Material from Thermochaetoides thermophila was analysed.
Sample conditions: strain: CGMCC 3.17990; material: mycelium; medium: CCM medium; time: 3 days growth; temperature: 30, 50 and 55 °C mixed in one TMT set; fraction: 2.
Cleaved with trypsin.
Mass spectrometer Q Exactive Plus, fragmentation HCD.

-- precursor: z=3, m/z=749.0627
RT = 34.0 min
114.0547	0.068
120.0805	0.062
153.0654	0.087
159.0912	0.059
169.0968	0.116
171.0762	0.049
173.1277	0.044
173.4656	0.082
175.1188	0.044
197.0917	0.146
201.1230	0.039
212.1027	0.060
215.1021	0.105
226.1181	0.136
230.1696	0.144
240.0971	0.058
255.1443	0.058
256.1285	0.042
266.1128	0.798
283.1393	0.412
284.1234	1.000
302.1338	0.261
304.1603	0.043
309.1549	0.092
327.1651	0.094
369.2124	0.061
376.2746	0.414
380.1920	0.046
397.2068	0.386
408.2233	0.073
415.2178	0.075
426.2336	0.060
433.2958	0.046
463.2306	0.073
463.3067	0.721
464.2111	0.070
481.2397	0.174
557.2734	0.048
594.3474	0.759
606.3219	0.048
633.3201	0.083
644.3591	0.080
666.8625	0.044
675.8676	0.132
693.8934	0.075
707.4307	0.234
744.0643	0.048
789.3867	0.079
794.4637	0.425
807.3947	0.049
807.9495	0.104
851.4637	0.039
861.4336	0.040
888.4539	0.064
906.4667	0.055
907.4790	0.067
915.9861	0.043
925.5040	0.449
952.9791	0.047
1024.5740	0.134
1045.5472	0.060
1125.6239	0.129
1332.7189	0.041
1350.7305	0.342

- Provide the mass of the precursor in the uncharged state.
  By the relation M = (m/z − 1.00728) × 3, M is 2244.166 Da.

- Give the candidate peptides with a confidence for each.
  [Acetyl]-ATSLPANPTPQTVMSLMSK[TMT6plex]
Assignment confidence: 0.99

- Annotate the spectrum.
  284.1234 b3-H2O, 594.3474 y3, 463.3067 y2, 925.5040 y6, 794.4637 y5, 376.2746 y1, 283.1393 int(PAN), 397.2068 b4-H2O, 1350.7305 y10, 302.1338 b3, 707.4307 y4, 481.2397 int(PANPT), 197.0917 b2-H2O, 230.1696 whole tag, 226.1181 int(PQ), 1024.5740 y7, 675.8676 y10^2, 1125.6239 y8, 169.0968 int(PA), 215.1021 b2, 327.1651 int(TPQ), 309.1549 int(TPQ-H2O), 415.2178 b4, 114.0547 b1, 369.2124 int(SLPA), 426.2336 int(PQTV), 212.1027 int(NP), 557.2734 int(PQTVM), 380.1920 int(PANP), 173.1277 int(SL-CO), 666.8625 y10-H2O^2, 915.9861 y15^2, 1332.7189 y10-H2O, 201.1230 int(SL)

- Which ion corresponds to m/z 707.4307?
  m/z 707.4307 = y4; the last 4 residues (LMSK), charge 1+.

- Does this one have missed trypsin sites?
  It has none.